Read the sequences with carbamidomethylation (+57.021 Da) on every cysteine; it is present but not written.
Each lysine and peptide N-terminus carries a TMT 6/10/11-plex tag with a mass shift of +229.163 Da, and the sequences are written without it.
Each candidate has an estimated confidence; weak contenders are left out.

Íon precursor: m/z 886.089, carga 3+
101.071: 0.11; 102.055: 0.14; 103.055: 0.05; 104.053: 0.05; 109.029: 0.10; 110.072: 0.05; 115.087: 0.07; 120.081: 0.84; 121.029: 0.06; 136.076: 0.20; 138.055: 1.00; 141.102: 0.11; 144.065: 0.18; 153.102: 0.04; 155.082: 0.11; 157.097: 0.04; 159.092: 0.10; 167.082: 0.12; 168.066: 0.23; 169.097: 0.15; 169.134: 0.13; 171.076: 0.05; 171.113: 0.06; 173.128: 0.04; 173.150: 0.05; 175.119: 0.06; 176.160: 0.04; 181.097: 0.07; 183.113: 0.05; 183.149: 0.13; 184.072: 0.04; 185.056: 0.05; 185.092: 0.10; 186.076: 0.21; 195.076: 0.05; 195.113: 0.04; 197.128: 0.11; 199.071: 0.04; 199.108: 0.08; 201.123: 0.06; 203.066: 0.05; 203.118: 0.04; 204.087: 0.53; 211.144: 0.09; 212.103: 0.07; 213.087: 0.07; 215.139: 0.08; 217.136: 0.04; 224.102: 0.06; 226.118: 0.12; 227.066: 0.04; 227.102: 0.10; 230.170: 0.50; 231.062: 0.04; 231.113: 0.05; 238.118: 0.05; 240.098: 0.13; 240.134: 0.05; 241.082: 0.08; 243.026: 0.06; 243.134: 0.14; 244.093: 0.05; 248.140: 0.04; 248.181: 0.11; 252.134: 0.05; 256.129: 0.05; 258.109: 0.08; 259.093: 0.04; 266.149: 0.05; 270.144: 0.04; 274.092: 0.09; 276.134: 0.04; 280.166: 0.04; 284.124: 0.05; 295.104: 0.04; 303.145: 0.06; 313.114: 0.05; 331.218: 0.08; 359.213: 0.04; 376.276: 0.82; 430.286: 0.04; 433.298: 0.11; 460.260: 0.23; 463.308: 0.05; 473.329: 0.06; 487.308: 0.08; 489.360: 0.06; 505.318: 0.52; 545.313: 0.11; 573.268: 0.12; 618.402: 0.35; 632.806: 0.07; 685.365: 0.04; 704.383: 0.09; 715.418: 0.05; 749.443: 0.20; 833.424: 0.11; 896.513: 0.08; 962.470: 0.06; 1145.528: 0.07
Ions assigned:
101.071: imm(Q)
102.055: imm(E)
104.053: imm(M)
120.081: imm(F)
230.170: tag ion
331.218: b1
376.276: y1
460.260: b2
487.308: y2-H2O
505.318: y2
618.402: y3
704.383: b4
749.443: y4
833.424: b5
896.513: y5
962.470: b6
1145.528: b8-H3PO4
First choice: TEPFEENS[Phospho]FLEQFMIEK
How sure: high, 99%
Formula: C112[13C]8H181N22[15N]2O39PS; Theoretical neutral mass: 2655.2585 Da; Intensity explained: 36%; Species: Homo sapiens; Observed mass: 2655.245 Da; Residues whose order the peaks leave open: P3-F4, N7-Q12

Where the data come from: Organism(s): Homo sapiens. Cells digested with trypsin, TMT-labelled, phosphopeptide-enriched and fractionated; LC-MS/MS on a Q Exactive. The sample: strain: MCF-7; material: cells; mixed conditions: estrogen; estrogen plus rapamycin. Analysis was carried out on Q Exactive.